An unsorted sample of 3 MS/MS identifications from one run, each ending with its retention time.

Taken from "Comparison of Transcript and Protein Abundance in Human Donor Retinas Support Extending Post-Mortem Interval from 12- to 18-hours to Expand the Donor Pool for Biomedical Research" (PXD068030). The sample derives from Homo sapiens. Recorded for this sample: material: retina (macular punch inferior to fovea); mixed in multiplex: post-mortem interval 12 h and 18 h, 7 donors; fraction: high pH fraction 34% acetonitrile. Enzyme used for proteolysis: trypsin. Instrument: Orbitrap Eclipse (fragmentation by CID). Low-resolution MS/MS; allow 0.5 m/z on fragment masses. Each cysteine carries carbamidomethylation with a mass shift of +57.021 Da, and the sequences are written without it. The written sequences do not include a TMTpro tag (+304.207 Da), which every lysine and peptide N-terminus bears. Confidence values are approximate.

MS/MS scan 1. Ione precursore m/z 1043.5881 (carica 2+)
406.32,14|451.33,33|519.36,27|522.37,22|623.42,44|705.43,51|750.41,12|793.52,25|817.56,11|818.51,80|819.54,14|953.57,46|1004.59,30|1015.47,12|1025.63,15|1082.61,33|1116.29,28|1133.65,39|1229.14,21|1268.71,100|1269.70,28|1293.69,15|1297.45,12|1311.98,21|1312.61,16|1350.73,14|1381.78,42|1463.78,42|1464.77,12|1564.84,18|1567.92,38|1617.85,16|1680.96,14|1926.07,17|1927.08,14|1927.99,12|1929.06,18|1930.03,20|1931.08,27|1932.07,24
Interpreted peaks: y8 1268.71 | b4 818.51 | b3 705.43 | y6 953.57 | y3 623.42 | b9 1463.78 | y9 1381.78 | b6 1133.65 | y10 1567.92 | y7 1082.61 | y1 451.33 | b5 1004.59 | y8 isotope 1269.70 | b2 519.36 | y5 793.52 | y2 522.37 | b10 1564.84 | b11-H2O 1617.85 | b7 1293.69 | b4 isotope 819.54 | y11 1680.96 | b8 1350.73 | b1 406.32 | b9 isotope 1464.77
Peptide matches:
* TLWIWECGITAK [99%]
Retention time: 90.7 min

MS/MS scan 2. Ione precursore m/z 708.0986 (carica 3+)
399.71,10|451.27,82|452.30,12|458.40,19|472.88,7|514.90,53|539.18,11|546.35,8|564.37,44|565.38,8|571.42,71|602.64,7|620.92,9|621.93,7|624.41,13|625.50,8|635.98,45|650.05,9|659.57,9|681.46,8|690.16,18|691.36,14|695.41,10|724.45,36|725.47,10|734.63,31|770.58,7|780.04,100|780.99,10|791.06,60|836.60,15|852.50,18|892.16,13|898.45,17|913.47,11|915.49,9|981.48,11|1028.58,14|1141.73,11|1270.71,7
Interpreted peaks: b11^2 780.04 | y1 451.27 | b8^2 571.42 | b7^2 514.90 | b9^2 635.98 | y2 564.37 | y3 724.45 | b6^2 458.40 | y4 852.50 | b12^2 836.60 | b7 1028.58 | y1 isotope 452.30 | y5 981.48 | b8 1141.73 | y9-H2O^2 695.41 | y3 isotope 725.47 | b6 915.49 | y2-H2O 546.35 | y2 isotope 565.38 | b9 1270.71
Peptide matches:
* LLLAEALLEQCLK [99%]
Retention time: 111.7 min

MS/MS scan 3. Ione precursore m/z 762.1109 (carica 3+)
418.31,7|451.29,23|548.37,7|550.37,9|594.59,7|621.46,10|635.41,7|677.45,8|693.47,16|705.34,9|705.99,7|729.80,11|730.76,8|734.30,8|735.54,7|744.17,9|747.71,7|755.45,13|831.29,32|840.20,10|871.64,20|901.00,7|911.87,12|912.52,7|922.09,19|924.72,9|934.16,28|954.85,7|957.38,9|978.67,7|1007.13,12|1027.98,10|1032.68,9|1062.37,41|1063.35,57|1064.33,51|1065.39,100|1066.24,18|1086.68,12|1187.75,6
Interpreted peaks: y15^2 934.16 | b12^2 922.09 | y7 755.45 | b14^2 1007.13 | y13^2 840.20 | b13^2 957.38 | b4 677.45 | y8^2 594.59 | b1 418.31 | y8 1187.75
Peptide matches:
* ITSAFSSVKPSEAVPR [99%]
Retention time: 61.7 min